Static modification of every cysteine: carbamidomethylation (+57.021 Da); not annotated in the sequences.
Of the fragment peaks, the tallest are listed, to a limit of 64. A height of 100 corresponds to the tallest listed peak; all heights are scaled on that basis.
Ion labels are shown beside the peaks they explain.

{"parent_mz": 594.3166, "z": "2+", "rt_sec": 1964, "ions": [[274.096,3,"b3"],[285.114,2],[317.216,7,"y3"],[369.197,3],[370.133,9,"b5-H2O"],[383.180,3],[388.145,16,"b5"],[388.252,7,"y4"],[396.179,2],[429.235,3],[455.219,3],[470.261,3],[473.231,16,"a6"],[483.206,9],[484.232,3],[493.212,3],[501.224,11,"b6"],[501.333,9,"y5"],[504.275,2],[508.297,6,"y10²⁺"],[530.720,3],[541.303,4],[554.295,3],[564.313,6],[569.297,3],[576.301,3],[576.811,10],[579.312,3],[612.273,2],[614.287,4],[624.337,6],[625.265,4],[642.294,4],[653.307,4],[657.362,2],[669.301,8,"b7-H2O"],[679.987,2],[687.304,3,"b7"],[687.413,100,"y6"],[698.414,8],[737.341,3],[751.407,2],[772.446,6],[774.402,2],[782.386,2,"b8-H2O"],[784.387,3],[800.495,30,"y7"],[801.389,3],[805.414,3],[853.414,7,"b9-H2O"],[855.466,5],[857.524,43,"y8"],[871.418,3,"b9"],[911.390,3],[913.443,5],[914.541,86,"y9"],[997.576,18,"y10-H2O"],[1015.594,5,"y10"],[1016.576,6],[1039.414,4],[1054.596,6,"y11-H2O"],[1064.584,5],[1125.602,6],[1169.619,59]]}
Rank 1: DGTGGIWIAVAK, probability 99%
Cleavages seen: 8 of 11 | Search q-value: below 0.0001 | Protein's organism: Periconia digitata | Precursor neutral mass: 1186.619 Da | Order not shown by the fragments: D1-G2, V10-K12

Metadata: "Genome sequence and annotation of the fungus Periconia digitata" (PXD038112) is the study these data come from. Sampled organism(s): Periconia digitata. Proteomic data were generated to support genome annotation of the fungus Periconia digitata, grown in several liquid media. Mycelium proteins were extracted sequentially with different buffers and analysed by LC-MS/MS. Recorded for this sample: strain: Y3 (CNCM I-4278); material: mycelium. Proteolysis: trypsin. Measurements were performed with timsTOF Pro as the instrument.